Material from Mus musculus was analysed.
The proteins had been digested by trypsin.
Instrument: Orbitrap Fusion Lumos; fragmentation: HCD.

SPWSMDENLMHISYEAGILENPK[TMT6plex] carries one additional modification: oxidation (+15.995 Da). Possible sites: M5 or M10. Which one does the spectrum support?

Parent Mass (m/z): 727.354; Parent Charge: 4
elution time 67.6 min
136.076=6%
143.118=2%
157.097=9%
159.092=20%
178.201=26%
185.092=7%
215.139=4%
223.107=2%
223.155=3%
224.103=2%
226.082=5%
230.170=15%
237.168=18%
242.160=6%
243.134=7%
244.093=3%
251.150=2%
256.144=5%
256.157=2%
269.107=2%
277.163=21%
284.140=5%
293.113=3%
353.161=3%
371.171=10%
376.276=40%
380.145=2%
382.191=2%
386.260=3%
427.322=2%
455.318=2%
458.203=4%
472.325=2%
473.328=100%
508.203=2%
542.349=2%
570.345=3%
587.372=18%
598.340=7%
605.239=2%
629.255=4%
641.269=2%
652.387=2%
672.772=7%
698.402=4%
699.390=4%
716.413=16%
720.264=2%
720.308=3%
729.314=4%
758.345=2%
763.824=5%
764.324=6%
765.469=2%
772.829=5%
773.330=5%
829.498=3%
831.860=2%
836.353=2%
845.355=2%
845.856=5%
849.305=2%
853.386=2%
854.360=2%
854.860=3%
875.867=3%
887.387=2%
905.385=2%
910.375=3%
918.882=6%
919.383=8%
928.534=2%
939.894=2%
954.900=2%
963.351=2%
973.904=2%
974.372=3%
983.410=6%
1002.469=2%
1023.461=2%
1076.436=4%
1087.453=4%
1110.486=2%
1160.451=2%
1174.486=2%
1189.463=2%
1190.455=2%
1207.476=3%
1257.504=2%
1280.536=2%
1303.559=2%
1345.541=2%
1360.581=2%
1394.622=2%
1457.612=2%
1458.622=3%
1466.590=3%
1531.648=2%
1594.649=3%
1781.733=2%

The answer is M5, corresponding to SPWSM[Oxidation]DENLMHISYEAGILENPK[TMT6plex]. Agreement with b5+ at 605.239, b8+ at 963.351 and b9+ at 1076.436 is found for M5 but not for M10.

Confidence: 0.99
Interpreted peaks:
- y1+, 376.276
- y2+, 473.328
- y2++, 237.168
- y3+, 587.372
- y4+, 716.413
- y5+, 829.498
- b2+, 185.092
- b3+, 371.171
- b4+, 458.203
- b5+, 605.239
- b6+, 720.264
- b7+, 849.305
- b8+, 963.351
- b9+, 1076.436
- b10+, 1207.476
- b11++, 672.772
- b12+, 1457.612
- b12++, 729.314
- b13++, 772.829
- b14++, 854.360
- b15++, 918.882
- y2-H2O+, 455.318
- y3-NH3+, 570.345
- y4-H2O+, 698.402
- y4-NH3+, 699.390
- b3-H2O+, 353.161
- b10-H2O+, 1189.463
- b10-NH3+, 1190.455
- b11-CH4SO+, 1280.536
- b12-H2O++, 720.308
- b13-H2O++, 763.824
- b14-H2O++, 845.355
- b15-NH3++, 910.375
- b17-H2O++, 973.904
- a2+, 157.097
- internal-LE-CO, 215.139
- internal-HI-CO, 223.155
- internal-EN-H2O, 226.082
- internal-LE, 243.134
- internal-EN, 244.093
- internal-HI, 251.150
- internal-PW-CO, 256.144
- internal-MH, 269.107
- internal-PW, 284.140
- internal-YE, 293.113
- internal-SYE, 380.145
- internal-LMH, 382.191
- imm(Y), 136.076
- imm(W), 159.092
- whole tag, 230.170
- b13-H2O++ 13C, 764.324
- b13++ 13C, 773.330
- b14-H2O++ 13C, 845.856
- b14++ 13C, 854.860
- b15++ 13C, 919.383
- b12+ 13C, 1458.622